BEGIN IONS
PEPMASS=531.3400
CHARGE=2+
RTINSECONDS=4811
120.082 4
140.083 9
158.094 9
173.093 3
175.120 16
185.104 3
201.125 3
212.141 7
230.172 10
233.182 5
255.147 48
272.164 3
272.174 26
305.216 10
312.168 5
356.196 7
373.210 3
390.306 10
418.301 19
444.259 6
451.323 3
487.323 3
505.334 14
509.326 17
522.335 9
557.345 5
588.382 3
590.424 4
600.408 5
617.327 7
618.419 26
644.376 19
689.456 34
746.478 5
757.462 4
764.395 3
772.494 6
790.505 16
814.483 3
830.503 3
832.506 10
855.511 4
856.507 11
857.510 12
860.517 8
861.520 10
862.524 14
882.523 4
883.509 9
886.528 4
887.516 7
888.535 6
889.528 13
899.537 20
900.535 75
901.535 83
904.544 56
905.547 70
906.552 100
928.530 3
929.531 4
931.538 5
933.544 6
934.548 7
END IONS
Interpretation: [+304.2071]-ISLATPR
P(correct): 99%
Modified residues: a TMTpro tag on the N-terminus | Elemental formula: C41[13C]7H85N11[15N]2O13 | Theoretical neutral mass: 1060.6565 Da | Precursor error: +8.4 ppm | Share of listed intensity explained: 32% | Bonds covered: 6 of 6 | Measured neutral mass: 1060.665 Da
Labelled peaks: y1 +R (175.120), y2 +P (272.174), y4 +AT (444.259), y5 +L (557.345), y6 +S (644.376), b1 +[+304.2071]-I (418.301), b2 +S (505.334), b3 +L (618.419), b4 +A (689.456), b5 +T (790.505), y1-NH3 (158.094), y2-NH3 (255.147), y3-NH3 (356.196), b2-H2O (487.323), b3-H2O (600.408), b5-H2O (772.494), a1 (390.306), a3 (590.424), prec-H2O 2+ (522.335), int. SLA (272.164), int. SLAT (373.210), intact tag (305.216)

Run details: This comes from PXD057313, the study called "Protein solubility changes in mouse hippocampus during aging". In terms of species, the sample is from Mus musculus. Sample details: run type: fraction series; material: hippocampus; fraction: 6. Proteins were cut into peptides with trypsin. Instrument used: Orbitrap Exploris 480. Fragmentation used: HCD.